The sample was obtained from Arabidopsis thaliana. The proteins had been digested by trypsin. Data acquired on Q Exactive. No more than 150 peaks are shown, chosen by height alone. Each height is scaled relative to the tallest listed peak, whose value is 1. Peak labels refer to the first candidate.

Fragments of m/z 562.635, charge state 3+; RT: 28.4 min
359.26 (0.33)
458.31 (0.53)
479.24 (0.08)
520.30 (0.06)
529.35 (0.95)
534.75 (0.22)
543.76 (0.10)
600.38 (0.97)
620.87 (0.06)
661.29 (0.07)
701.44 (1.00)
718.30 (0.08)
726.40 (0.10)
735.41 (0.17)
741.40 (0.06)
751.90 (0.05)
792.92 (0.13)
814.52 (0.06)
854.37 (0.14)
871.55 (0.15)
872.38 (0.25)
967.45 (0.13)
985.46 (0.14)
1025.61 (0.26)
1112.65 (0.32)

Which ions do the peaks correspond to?
458.31  y4
529.35  y5 +A
600.38  y6 +A
701.44  y7 +T
814.52  y8 +L
871.55  y9 +G
1025.61  y11 +GP
1112.65  y12 +S
620.87  y13^2 +K
735.41  y15^2 +DN
792.92  y16^2 +D
661.29  b6
718.30  b7 +G
872.38  b9 +PG
985.46  b10 +L
543.76  b11^2 +T
726.40  y15-H2O^2
854.37  b9-H2O
967.45  b10-H2O
534.75  b11-H2O^2

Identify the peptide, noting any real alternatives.
TDDNKSGPGLTAAVIAR, 99%

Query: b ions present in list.
b6, b7, b9, b10 and b11.

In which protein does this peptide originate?
Copper chaperone for superoxide dismutase, chloroplastic/cytosolic (CCS, Q9LD47), residues 272 to 288; it is shared, with other genes numbering 4.

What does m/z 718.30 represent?
m/z 718.30 corresponds to b7, i.e. the first 7 residues (TDDNKSG), charge 1+.